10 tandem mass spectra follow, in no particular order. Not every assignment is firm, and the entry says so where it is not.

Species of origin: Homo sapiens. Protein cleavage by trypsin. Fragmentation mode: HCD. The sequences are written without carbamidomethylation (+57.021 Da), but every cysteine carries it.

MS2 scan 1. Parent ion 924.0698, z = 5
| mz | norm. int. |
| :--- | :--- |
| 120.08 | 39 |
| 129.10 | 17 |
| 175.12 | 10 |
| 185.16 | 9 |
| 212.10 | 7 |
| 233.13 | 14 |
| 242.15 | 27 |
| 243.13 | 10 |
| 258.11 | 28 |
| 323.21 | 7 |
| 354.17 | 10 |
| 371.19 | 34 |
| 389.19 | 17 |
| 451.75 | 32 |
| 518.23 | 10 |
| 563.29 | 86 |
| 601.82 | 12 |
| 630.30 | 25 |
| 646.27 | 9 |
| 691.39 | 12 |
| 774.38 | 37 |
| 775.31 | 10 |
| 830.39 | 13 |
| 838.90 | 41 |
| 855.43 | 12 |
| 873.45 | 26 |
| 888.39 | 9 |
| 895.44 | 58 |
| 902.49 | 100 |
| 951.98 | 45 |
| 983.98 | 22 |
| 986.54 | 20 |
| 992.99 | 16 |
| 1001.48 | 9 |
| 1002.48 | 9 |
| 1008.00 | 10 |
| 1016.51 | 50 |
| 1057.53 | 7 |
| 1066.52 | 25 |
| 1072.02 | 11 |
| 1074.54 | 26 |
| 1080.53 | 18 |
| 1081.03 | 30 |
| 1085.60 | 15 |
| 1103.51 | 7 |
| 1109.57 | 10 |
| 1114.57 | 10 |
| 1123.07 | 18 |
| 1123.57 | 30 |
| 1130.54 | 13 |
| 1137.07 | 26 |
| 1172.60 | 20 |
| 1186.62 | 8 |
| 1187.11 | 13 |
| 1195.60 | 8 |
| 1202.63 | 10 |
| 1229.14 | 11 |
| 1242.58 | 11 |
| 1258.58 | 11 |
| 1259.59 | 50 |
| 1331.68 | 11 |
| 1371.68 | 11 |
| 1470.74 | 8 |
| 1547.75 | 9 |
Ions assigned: 175.12 (y1 +R); 563.29 (y5); 691.39 (y6 +K); 902.49 (y8 +PN); 451.75 (y8^2+); 1074.54 (y10 +GD); 1202.63 (y11 +K); 601.82 (y11^2+); 1331.68 (y12 +E); 1547.75 (y14 +SE); 838.90 (y15^2+ +E); 895.44 (y16^2+ +L); 951.98 (y17^2+ +I); 1080.53 (y19^2+ +QE); 1137.07 (y20^2+ +L); 1186.62 (y21^2+ +V); 389.19 (b3 +M[+15.9949]LQ); 518.23 (b4 +E); 774.38 (b6 +KQ); 1016.51 (b8 +EL); 1130.54 (b9 +N); 1259.59 (b10 +E); 630.30 (b10^2+); 855.43 (b14^2+); 992.99 (b17^2+ +STS); 1066.52 (b18^2+ +F); 1123.07 (b19^2+ +L); 1172.60 (b20^2+ +V); 1229.14 (b21^2+ +L); 830.39 (y15-17^2+); 1072.02 (y19-17^2+); 1195.60 (b10-64); 1242.58 (b10-17); 983.98 (b17-18^2+); 233.13 (a2); 212.10 (internal PN); 242.15 (internal LQ); 243.13 (internal EL); 258.11 (internal QE); 323.21 (internal PPK); 371.19 (internal LQE); 120.08 (immonium F); 1081.03 (y19^2+ isotope); 1123.57 (b19^2+ isotope); 1187.11 (y21^2+ isotope)
Interpretation: M[+15.9949]LQEKQELNEPPKQSTSFLVLQEILESEEKGDPNKPSGFR (confidence 0.99)
Calculated mass: 4615.3116 Da

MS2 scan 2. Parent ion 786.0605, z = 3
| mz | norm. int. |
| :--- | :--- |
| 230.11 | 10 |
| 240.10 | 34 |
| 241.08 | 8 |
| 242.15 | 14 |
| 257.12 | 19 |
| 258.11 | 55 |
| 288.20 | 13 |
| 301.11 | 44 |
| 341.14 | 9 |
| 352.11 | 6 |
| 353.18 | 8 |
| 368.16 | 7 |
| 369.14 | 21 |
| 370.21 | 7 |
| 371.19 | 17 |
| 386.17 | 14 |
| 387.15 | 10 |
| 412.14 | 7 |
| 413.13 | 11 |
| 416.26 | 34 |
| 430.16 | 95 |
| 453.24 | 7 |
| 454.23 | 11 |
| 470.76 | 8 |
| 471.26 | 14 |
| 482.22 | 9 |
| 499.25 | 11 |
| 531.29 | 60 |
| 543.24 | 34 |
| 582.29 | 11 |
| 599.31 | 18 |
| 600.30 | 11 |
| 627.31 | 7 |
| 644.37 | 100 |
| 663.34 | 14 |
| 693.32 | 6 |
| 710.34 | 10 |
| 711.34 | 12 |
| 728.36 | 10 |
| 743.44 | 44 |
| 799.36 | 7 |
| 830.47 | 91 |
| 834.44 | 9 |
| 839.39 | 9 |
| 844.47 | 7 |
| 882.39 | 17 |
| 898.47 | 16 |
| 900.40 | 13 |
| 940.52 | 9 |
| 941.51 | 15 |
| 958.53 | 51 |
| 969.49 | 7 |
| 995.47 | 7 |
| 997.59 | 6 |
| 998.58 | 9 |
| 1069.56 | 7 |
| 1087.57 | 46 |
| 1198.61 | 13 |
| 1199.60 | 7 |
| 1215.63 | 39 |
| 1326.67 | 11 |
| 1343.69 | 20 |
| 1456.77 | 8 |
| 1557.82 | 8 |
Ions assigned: 288.20 (y2 +LR); 416.26 (y3 +Q); 531.29 (y4 +D); 644.37 (y5 +L); 743.44 (y6 +V); 830.47 (y7 +S); 958.53 (y8 +Q); 1087.57 (y9 +E); 1215.63 (y10 +Q); 1343.69 (y11 +Q); 1456.77 (y12 +L); 1557.82 (y13 +T); 301.11 (b2 +[+43.0058]-EQ); 430.16 (b3 +E); 543.24 (b4 +L); 799.36 (b6 +QQ); 900.40 (b7 +T); 940.52 (y8-18); 941.51 (y8-17); 470.76 (y8-18^2+); 471.26 (y8-17^2+); 1069.56 (y9-18); 1198.61 (y10-17); 599.31 (y10-18^2+); 1326.67 (y11-17); 663.34 (y11-18^2+); 834.44 (y14-18^2+); 898.47 (y15-18^2+); 412.14 (b3-18); 413.13 (b3-17); 882.39 (b7-18); 995.47 (b8-18); 230.11 (internal QT); 240.10 (internal QE-18); 242.15 (internal LQ); 257.12 (internal QQ); 258.11 (internal QE); 353.18 (internal QEL-18); 368.16 (internal QQE-18); 370.21 (internal LQQ); 371.19 (internal QEL); 386.17 (internal QQE); 499.25 (internal QELQ)
Interpretation: [+43.0058]-EQELQQTLQQEQSVLDQLR (confidence 0.99)
Calculated mass: 2355.1666 Da

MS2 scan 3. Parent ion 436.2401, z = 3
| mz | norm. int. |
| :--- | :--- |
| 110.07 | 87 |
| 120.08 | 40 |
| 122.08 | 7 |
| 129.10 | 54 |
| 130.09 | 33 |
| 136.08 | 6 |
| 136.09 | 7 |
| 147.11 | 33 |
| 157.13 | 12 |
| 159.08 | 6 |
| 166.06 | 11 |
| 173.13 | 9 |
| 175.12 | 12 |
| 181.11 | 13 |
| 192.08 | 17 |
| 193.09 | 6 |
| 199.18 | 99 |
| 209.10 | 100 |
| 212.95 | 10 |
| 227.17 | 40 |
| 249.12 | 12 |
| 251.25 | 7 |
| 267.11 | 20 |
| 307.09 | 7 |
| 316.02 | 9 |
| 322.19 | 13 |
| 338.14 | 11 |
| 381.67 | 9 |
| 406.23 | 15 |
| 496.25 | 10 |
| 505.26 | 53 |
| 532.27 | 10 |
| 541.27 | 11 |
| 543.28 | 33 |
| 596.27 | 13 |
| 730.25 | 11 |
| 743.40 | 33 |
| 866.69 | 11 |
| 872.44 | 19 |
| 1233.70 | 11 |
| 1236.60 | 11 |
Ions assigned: 147.11 (y1 +K); 406.23 (y4 +TGT); 543.28 (y5 +H); 743.40 (y7 +TV); 872.44 (y8 +Q[+0.9840]); 505.26 (y9^2+ +H); 227.17 (b2 +LL); 129.10 (y1-18); 130.09 (y1-17); 496.25 (y9-18^2+); 199.18 (a2); 159.08 (internal TG); 181.11 (internal AH-28); 209.10 (internal AH); 267.11 (internal HQ[+0.9840]); 322.19 (internal LAH); 338.14 (internal AHQ[+0.9840]); 110.07 (immonium H)
Interpretation: LLAHQ[+0.9840]TVHTGTK (confidence 0.99)
Calculated mass: 1305.7041 Da

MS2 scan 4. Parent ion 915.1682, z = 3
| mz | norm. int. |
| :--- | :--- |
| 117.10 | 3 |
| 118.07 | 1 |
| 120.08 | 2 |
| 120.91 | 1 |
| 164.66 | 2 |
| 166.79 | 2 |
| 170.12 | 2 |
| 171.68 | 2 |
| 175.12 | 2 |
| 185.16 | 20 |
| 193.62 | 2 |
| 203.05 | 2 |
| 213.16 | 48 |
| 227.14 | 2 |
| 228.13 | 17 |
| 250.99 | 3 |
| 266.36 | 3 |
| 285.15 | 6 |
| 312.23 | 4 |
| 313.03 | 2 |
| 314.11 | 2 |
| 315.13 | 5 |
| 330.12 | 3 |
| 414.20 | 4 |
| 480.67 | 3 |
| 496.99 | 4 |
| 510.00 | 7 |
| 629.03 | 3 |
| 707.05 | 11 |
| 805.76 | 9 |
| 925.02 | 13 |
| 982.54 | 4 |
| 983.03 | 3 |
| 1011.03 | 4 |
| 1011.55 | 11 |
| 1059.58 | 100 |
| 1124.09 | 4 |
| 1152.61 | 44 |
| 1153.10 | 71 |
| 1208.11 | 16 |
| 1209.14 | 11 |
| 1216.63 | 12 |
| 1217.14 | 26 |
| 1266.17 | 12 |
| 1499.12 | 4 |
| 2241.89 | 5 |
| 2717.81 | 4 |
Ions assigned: 175.12 (y1 +R); 925.02 (y16^2+); 982.54 (y17^2+ +D); 1011.03 (y18^2+ +G); 1059.58 (y19^2+ +P); 1124.09 (y20^2+ +E); 1152.61 (y21^2+ +G); 1216.63 (y22^2+ +Q); 1266.17 (y23^2+ +V); 213.16 (b2 +IV); 312.23 (b3 +V); 1208.11 (y22-17^2+); 185.16 (a2); 228.13 (internal VQ); 285.15 (internal VQG); 315.13 (internal QGE); 414.20 (internal VQGE); 120.08 (immonium F); 1153.10 (y21^2+ isotope); 1217.14 (y22^2+ isotope)
Interpretation: IVVQGEPGDEFFIILEGSAAVLQRR (confidence 0.90)
Calculated mass: 2742.4705 Da

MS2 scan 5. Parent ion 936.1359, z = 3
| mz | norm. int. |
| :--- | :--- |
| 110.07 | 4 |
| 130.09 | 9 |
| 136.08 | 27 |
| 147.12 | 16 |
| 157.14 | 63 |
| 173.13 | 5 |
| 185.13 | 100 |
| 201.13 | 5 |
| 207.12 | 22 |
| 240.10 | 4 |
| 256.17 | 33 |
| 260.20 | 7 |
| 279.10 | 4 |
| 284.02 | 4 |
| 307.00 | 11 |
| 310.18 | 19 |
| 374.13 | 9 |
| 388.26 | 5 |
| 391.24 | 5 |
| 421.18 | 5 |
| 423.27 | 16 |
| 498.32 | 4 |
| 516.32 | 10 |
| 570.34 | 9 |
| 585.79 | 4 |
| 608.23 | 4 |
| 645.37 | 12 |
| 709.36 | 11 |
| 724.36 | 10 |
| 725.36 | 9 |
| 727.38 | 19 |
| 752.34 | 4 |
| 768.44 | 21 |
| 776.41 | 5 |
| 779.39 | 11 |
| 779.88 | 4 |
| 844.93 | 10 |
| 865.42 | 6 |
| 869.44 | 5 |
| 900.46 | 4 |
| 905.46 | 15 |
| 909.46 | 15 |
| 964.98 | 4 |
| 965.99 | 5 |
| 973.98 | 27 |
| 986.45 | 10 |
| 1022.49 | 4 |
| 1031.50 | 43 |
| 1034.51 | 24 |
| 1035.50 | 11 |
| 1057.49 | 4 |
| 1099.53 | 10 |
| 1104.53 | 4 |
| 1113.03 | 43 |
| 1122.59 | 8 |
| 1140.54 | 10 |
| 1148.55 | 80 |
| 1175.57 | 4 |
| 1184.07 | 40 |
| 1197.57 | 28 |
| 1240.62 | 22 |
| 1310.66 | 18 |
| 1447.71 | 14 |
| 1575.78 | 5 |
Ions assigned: 147.12 (y1 +K); 260.20 (y2 +I); 388.26 (y3 +Q); 516.32 (y4 +Q); 645.37 (y5 +E); 776.41 (y6 +M); 905.46 (y7 +E); 1034.51 (y8 +E); 1197.57 (y9 +Y); 1310.66 (y10 +L); 1447.71 (y11 +H); 724.36 (y11^2+); 1575.78 (y12 +Q); 844.93 (y13^2+ +I); 909.46 (y14^2+ +E); 973.98 (y15^2+ +E); 1031.50 (y16^2+ +D); 1113.03 (y17^2+ +Y); 1148.55 (y18^2+ +A); 1184.07 (y19^2+ +A); 130.09 (y1-17); 498.32 (y4-18); 779.39 (y12-18^2+); 779.88 (y12-17^2+); 900.46 (y14-18^2+); 964.98 (y15-18^2+); 1022.49 (y16-18^2+); 110.07 (immonium H); 136.08 (immonium Y)
Interpretation: [+42.0106]-RKIAAYDEEIQHLYEEMEQQIK (confidence 0.90)
Calculated mass: 2805.3643 Da

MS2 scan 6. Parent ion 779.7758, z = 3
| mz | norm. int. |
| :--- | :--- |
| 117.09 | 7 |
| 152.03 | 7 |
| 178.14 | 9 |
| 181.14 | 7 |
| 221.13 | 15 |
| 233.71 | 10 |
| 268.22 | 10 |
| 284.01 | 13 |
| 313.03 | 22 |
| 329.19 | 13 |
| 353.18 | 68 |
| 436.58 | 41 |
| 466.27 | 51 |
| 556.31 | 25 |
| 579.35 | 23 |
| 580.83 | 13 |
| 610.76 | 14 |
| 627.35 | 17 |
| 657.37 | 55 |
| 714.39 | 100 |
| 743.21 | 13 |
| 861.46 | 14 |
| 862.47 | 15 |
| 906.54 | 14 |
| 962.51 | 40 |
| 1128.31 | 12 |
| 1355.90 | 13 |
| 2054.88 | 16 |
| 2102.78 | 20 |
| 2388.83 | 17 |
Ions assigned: 657.37 (y6); 329.19 (y6^2+); 714.39 (y7 +G); 861.46 (y8 +F); 962.51 (y9 +T); 353.18 (b3 +[-17.0265]-QLQ); 466.27 (b4 +L); 579.35 (b5 +L); 906.54 (b8 +KAQ)
Interpretation: [-17.0265]-QLQLLKAQLDAAVTFGPSQVAR (confidence 0.90)
Calculated mass: 2336.2852 Da

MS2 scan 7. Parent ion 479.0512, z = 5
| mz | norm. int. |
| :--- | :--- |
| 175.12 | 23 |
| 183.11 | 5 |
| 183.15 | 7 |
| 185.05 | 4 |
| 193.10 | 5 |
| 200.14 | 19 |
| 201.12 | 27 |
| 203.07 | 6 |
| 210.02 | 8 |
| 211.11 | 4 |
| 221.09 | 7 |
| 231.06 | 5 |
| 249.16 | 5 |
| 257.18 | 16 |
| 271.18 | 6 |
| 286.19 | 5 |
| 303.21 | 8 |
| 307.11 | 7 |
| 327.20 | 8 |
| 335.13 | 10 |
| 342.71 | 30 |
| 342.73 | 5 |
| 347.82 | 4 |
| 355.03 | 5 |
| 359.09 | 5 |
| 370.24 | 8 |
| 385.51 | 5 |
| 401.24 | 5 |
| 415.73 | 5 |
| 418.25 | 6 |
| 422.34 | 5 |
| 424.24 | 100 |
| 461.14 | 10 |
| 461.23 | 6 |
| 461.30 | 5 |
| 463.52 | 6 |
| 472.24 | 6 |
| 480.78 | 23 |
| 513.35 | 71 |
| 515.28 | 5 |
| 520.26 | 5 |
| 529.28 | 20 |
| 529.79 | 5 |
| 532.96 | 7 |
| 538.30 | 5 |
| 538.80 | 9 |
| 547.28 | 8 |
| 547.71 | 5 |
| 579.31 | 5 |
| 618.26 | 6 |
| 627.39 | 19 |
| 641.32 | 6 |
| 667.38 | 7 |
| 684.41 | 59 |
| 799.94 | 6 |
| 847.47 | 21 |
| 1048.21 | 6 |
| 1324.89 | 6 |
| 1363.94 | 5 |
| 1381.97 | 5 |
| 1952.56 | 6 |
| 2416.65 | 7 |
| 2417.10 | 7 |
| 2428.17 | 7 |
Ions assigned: 175.12 (y1 +R); 303.21 (y2 +K); 513.35 (y4 +PI); 257.18 (y4^2+); 627.39 (y5 +N); 684.41 (y6 +G); 342.71 (y6^2+); 847.47 (y7 +Y); 424.24 (y7^2+); 480.78 (y8^2+ +I); 538.30 (y9^2+ +D); 200.14 (b2 +AK); 271.18 (b3 +A); 370.24 (b4 +V); 529.28 (b10^2+); 286.19 (y2-17); 667.38 (y6-17); 415.73 (y7-17^2+); 529.79 (y9-17^2+); 183.11 (b2-17); 185.05 (internal DS-18); 193.10 (internal YG-28); 203.07 (internal DS); 221.09 (internal YG); 335.13 (internal YGN); 472.24 (internal KEVD); 538.80 (y9^2+ isotope)
Interpretation: AKAVSEKEVDSGNDIYGNPIKR via the M+1 peak (confidence 0.75) / AKAVSEKEVDSGN[+0.9840]DIYGNPIKR (confidence 0.10)
The 1 Da shift has two readings: isotope or deamidation.

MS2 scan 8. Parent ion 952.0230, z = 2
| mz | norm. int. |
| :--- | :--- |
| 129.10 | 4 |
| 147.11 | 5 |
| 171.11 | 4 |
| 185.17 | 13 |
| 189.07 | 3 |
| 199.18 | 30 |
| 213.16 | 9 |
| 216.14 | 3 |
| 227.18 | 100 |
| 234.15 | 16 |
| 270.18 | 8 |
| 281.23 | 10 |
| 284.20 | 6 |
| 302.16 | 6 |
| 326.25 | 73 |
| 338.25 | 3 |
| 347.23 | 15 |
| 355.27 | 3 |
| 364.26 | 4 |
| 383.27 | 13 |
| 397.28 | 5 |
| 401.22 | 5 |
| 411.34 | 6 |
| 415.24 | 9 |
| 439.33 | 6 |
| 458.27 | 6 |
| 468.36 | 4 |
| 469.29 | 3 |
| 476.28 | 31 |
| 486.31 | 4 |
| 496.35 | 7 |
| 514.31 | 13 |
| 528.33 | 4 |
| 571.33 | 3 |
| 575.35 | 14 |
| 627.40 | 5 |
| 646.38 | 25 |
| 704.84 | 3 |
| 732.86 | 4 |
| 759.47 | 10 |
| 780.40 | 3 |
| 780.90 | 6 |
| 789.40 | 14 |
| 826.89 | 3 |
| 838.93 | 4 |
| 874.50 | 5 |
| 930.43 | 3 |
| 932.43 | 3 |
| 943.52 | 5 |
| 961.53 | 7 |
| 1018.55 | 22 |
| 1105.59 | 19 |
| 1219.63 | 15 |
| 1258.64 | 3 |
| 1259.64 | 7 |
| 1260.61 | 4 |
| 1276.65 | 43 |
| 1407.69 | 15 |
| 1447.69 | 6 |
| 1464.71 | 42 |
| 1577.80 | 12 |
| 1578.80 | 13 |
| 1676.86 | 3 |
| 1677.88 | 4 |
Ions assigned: 147.11 (y1 +K); 234.15 (y2 +S); 347.23 (y3 +L); 476.28 (y4 +E); 575.35 (y5 +V); 646.38 (y6 +A); 759.47 (y7 +I); 874.50 (y8 +D); 961.53 (y9 +S); 1018.55 (y10 +G); 1105.59 (y11 +S); 1219.63 (y12 +N); 1276.65 (y13 +G); 1407.69 (y14 +M); 1464.71 (y15 +G); 732.86 (y15^2+); 1577.80 (y16 +I); 789.40 (y16^2+); 1676.86 (y17 +V); 838.93 (y17^2+); 227.18 (b2 +IL); 326.25 (b3 +V); 439.33 (b4 +I); 496.35 (b5 +G); 627.40 (b6 +M); 129.10 (y1-18); 216.14 (y2-18); 458.27 (y4-18); 943.52 (y9-18); 1258.64 (y13-18); 1259.64 (y13-17); 1447.69 (y15-17); 780.40 (y16-18^2+); 780.90 (y16-17^2+); 199.18 (a2); 411.34 (a4); 171.11 (internal IG); 185.17 (internal LV-28); 189.07 (internal GM); 213.16 (internal LV); 270.18 (internal VIG); 284.20 (internal IAV); 302.16 (internal IGM); 383.27 (internal LVIG); 401.22 (internal VIGM); 1578.80 (y16 isotope); 1677.88 (y17 isotope)
Interpretation: ILVIGMGNSGSDIAVELSK (confidence 0.99)
Calculated mass: 1902.0132 Da

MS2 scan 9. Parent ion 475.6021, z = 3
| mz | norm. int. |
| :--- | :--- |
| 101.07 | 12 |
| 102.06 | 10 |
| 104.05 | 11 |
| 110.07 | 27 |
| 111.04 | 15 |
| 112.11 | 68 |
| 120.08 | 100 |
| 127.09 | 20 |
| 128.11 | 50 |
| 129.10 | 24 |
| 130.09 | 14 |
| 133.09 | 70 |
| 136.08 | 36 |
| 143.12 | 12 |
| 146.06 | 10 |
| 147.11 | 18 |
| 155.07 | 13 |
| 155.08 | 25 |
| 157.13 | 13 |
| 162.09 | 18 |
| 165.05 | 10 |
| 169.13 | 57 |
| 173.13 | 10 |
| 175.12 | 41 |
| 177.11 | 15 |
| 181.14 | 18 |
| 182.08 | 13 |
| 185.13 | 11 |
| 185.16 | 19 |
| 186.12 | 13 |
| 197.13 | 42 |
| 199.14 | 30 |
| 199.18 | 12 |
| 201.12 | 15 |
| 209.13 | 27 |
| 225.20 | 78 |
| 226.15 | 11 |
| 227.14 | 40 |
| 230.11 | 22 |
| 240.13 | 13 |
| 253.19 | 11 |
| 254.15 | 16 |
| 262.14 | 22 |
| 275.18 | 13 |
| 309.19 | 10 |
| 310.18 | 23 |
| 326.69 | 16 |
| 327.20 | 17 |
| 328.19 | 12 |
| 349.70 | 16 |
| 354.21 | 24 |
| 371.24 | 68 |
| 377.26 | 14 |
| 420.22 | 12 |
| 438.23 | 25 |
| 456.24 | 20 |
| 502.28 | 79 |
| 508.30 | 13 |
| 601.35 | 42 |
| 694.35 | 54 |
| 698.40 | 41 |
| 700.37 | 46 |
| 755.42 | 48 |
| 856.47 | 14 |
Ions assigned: 175.12 (y1 +R); 371.24 (y3 +PV); 186.12 (y3^2+); 502.28 (y4 +M); 601.35 (y5 +V); 698.40 (y6 +P); 349.70 (y6^2+); 755.42 (y7 +G); 856.47 (y8 +T); 227.14 (b2 +[+42.0106]-LA); 328.19 (b3 +T); 456.24 (b4 +Q); 354.21 (y3-17); 420.22 (y8-17^2+); 209.13 (b2-18); 310.18 (b3-18); 438.23 (b4-18); 128.11 (a1); 199.14 (a2); 254.15 (internal GPV); 101.07 (immonium Q); 104.05 (immonium M)
Interpretation: [+42.0106]-LATQLTGPVMPVR (confidence 0.99)
Calculated mass: 1423.7857 Da

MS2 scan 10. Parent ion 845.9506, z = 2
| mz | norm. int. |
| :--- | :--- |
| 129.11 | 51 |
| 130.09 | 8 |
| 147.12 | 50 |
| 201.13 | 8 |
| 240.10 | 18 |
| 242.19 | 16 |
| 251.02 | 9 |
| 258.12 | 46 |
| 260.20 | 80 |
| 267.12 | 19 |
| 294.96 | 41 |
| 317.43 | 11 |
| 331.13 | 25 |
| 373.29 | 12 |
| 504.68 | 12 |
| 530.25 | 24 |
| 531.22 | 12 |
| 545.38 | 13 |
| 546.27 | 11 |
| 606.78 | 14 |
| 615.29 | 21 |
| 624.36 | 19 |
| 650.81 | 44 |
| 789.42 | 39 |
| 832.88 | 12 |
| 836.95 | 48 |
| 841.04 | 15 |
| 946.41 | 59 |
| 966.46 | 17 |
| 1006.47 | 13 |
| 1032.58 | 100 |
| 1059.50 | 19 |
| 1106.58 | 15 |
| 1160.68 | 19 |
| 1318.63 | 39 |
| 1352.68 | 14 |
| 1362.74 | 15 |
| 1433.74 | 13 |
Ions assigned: 1318.63 (b11); 650.81 (b11-18^2+); 836.95 (precursor-18^2+)
Interpretation: ELEKMTNRQGMLLK (confidence 0.60)